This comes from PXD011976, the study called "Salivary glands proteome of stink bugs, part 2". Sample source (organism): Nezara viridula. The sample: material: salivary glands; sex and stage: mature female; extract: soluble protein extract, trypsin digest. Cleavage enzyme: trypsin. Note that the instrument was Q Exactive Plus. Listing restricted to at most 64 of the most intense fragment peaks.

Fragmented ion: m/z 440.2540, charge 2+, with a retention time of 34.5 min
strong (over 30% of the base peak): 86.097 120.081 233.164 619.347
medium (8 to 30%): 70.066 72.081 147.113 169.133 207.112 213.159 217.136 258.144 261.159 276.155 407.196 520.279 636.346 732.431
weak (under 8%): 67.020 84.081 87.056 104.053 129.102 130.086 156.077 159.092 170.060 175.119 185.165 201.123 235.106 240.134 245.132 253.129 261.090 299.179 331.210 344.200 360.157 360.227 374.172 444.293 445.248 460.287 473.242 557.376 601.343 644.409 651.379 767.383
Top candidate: IFVIMEK
Conf.: 98%
PTMs: none | Chemical formula: C42H70N8O10S | Monoisotopic mass: 878.4936 Da | Cleavages seen: 5 of 6 | Protein match: protein kinase C (NEZAVI_LOCUS4417, A0A9P0EGZ0) | Neutral mass: 878.493 Da
Fragment ions: a_2+ 233.164; immonium F 120.081; immonium L/I 86.097; y_5+ 619.347; y_3+ 407.196; b_2+ 261.159; y_4+ 520.279; y_2+ 276.155; int(VI) 213.159; immonium V 72.081; y_1+ 147.113; int(IM-CO) 217.136; y_2-H2O+ 258.144; y_1-H2O+ 129.102; int(VI-CO) 185.165; int(ME) 261.090; int(VIM) 344.200; int(IM) 245.132; int(VIME) 473.242; immonium K-NH3 84.081; immonium M 104.053; y_1-NH3+ 130.086; int(IME) 374.172; b_3+ 360.227; y_5-H2O+ 601.343